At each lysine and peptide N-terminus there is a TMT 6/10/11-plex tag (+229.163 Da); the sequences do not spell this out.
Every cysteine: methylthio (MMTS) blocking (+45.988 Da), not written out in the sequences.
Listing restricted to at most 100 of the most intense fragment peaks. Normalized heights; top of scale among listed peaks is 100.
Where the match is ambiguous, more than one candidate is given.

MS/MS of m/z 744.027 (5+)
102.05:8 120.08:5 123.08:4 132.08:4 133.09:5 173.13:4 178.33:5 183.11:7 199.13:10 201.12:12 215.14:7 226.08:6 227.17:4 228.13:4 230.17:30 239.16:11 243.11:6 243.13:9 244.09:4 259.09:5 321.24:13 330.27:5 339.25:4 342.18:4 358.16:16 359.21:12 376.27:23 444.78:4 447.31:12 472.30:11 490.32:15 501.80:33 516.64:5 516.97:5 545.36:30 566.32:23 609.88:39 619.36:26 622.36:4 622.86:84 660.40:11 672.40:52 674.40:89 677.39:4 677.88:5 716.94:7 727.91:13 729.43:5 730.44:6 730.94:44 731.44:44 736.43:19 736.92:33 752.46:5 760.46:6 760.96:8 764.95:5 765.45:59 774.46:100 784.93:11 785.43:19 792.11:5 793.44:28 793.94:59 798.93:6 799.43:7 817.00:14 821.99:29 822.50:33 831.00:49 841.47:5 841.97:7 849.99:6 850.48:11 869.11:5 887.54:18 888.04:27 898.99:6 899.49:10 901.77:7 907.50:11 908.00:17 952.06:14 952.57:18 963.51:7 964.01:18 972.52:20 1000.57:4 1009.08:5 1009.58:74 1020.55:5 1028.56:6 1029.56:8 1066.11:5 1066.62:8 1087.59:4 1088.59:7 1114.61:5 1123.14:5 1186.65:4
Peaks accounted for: y1+ +K = 376.27; y2+ +N = 490.32; y5++ +RLE = 444.78; y6++ +N = 501.80; y7++ +E = 566.32; y8++ +I = 622.86; y9++ +V = 672.40; y10++ +Q = 736.43; y11++ +N = 793.44; y12++ +L = 849.99; y13++ +D = 907.50; y15++ +LE = 1028.56; b1+ +E = 359.21; b2+ +L = 472.30; b3+ +F = 619.36; b5++ +LK = 545.36; b6++ +E = 609.88; b7++ +E = 674.40; b8++ +I = 730.94; b9++ +S = 774.46; b10++ +L = 831.00; b11++ +L = 887.54; b12++ +E = 952.06; b13++ +D = 1009.58; b14++ +L = 1066.11; b15++ +N = 1123.14; y7-NH3+ = 1114.61; y10-NH3++ = 727.91; y11-NH3++ = 784.93; y12-NH3++ = 841.47; y13-NH3++ = 898.99; y14-NH3++ = 963.51; b9-H2O++ = 765.45; b10-H2O++ = 821.99; b13-H2O++ = 1000.57; int. IS-CO = 173.13; int. IS-H2O = 183.11; int. IS = 201.12; int. EI-CO = 215.14; int. EN-H2O = 226.08; int. LL = 227.17; int. LN = 228.13; int. NQ = 243.11; int. EI = 243.13; int. EN = 244.09; int. EE = 259.09; int. NQV = 342.18; int. LED = 358.16; int. LKEE = 729.43; immonium E = 102.05; immonium F = 120.08; tag ion = 230.17; b8++ isotope = 731.44; y10++ isotope = 736.92; y11-NH3++ isotope = 785.43; b10-H2O++ isotope = 822.50; y12-NH3++ isotope = 841.97; y12++ isotope = 850.48; b11++ isotope = 888.04; y13-NH3++ isotope = 899.49; y13++ isotope = 908.00; b12++ isotope = 952.57; b14++ isotope = 1066.62
Leading candidate: ELFLKEEISLLEDLNQVIENRLENK - confident, 99%
Calculated mass: 3715.1016 Da
Intensity explained: 81%
Backbone bonds with an ion: 21 of 24
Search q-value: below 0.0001
Taxon: Mus musculus
Order not fixed by the main ion series: L4-K5, R21-E23

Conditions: The material is from Mus musculus. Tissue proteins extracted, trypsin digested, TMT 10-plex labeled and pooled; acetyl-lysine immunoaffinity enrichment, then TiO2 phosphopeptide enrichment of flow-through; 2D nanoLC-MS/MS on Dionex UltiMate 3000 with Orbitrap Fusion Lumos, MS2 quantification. Proteolysis: trypsin. Instrument used: Orbitrap Fusion Lumos.